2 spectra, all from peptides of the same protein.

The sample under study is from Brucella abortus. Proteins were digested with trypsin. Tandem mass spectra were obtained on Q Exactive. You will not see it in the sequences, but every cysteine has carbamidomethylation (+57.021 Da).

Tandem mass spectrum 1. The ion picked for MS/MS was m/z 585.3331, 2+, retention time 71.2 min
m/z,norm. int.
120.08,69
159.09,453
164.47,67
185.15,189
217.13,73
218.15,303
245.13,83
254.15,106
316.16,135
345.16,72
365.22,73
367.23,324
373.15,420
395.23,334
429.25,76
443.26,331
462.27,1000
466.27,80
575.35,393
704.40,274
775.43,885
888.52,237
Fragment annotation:
218.15: y2
365.22: y3
462.27: y4
575.35: y5
704.40: y6
775.43: y7
888.52: y8
395.23: b4
466.27: b5
254.15: a3
367.23: a4
217.13: int. PF-CO
245.13: int. PF
316.16: int. PFA
429.25: int. LPFA
120.08: imm. F
Candidates, best first:
  [-17.0265]-QAVIAELPFAK - almost certain, 99%

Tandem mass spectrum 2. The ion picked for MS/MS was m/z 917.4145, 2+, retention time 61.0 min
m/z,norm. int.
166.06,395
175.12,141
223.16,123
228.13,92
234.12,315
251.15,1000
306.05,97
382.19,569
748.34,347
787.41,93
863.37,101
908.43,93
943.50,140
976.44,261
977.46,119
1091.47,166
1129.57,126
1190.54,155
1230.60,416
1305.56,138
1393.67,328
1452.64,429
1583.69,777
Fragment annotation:
175.12: y1
748.34: y6
863.37: y7
976.44: y8
1091.47: y9
1190.54: y10
1305.56: y11
1452.64: y12
1583.69: y13
251.15: b2
382.19: b3
223.16: a2
Candidates, best first:
  IHMFDVDLDNGESWR - almost certain, 99%

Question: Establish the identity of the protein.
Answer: Carbon-nitrogen hydrolase family protein (BruAb1_1854, Q57B17).

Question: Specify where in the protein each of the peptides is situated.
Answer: IHMFDVDLDNGESWR (116-130), QAVIAELPFAK (140-150).

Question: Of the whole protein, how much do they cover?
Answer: A total of 26 of 284 residues (9%).